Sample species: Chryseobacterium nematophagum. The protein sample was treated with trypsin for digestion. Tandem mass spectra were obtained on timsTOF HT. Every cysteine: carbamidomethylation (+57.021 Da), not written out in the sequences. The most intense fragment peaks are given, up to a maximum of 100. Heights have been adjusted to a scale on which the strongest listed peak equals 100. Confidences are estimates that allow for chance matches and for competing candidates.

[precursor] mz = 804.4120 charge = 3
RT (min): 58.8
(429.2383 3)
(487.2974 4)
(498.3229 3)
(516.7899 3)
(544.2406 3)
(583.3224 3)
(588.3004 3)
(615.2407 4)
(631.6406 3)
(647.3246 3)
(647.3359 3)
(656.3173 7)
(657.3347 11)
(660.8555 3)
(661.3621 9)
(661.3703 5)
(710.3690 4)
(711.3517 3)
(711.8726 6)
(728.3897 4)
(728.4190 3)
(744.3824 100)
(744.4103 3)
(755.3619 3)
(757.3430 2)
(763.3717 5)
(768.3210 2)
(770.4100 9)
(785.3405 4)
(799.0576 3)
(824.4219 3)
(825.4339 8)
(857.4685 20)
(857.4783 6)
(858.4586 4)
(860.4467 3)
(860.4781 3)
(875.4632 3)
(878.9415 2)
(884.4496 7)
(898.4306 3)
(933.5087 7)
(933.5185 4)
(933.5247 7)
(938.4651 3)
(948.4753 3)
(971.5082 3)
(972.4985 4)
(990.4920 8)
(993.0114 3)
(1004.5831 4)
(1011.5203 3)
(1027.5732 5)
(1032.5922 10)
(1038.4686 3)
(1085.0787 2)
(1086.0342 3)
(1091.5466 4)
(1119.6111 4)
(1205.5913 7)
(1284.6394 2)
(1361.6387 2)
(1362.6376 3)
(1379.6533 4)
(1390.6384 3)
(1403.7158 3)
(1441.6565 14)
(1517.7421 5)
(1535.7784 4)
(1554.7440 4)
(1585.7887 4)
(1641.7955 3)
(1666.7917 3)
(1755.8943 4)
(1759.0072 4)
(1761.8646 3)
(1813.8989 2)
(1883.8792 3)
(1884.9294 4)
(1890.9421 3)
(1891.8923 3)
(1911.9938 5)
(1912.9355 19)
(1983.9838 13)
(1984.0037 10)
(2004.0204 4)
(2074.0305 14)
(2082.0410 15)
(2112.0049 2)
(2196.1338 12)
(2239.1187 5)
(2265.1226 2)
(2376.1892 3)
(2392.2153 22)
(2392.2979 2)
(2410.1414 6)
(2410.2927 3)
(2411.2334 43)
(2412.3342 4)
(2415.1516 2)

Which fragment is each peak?
y5: 487.2974
y6 +C: 647.3246
y7 +P: 744.3824
y8 +I: 857.4685
y8^2+: 429.2383
y10 +GI: 1027.5732
y16: 1641.7955
b4: 544.2406
b5 +I: 657.3347
b6 +I: 770.4100
b7 +N: 884.4496
b13: 1441.6565
b14 +I: 1554.7440
y19-NH3^2+: 990.4920
b8-NH3: 938.4651

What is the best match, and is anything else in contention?
LWDEIINAGENEGIIPCGLAAR (99%)